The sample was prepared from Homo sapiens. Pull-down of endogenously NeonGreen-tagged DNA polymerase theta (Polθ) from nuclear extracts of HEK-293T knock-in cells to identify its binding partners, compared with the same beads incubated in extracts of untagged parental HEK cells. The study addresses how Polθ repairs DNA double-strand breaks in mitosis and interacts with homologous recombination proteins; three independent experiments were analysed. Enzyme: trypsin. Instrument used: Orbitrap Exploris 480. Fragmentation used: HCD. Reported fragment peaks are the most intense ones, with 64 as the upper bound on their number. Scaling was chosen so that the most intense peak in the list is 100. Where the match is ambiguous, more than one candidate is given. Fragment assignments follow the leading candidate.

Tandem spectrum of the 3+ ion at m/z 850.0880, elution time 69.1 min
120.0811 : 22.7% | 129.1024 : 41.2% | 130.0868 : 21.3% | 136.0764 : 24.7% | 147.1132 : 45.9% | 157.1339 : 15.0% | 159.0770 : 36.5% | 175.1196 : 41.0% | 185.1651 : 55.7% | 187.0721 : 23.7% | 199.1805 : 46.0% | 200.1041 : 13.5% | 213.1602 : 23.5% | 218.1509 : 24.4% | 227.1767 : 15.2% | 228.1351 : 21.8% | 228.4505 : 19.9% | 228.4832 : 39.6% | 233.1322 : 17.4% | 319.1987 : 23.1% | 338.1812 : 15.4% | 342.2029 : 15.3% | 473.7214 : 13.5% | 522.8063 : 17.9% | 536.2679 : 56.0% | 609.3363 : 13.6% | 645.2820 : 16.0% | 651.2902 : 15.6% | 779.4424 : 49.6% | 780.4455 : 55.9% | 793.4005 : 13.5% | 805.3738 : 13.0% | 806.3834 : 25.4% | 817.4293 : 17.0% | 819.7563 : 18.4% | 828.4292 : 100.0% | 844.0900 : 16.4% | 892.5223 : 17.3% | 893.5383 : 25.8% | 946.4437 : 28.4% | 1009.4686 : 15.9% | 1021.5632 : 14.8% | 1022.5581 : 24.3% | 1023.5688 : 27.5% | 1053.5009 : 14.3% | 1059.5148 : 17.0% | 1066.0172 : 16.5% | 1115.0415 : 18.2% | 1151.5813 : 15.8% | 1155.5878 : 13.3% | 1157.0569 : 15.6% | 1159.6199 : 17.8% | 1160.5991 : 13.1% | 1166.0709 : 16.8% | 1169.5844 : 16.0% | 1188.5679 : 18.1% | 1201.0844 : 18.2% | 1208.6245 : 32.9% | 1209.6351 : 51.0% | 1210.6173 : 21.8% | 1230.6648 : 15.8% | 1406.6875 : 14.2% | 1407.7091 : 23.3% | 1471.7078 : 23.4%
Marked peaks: y15-NH3++ = 828.4292 | y1 = 147.1132 | y1-H2O = 129.1024 | b8 = 946.4437 | y2 = 218.1509 | y3 = 319.1987 | y1-NH3 = 130.0868 | b21++ = 1201.0844 | b19++ = 1115.0415 | b10 = 1188.5679 | y9++ = 522.8063 | y10 = 1159.6199 | a2 = 233.1322 | b9 = 1059.5148 | precursor-NH3+++ = 844.0900 | y11 = 1230.6648 | b20-NH3++ = 1157.0569 | b8++ = 473.7214
Rank 1: M[Oxidation]LAEREEALEEADELDRLVTAK with an M+1 precursor (confidence 0.40)
Observed mass: 2547.242 Da (M+1 peak)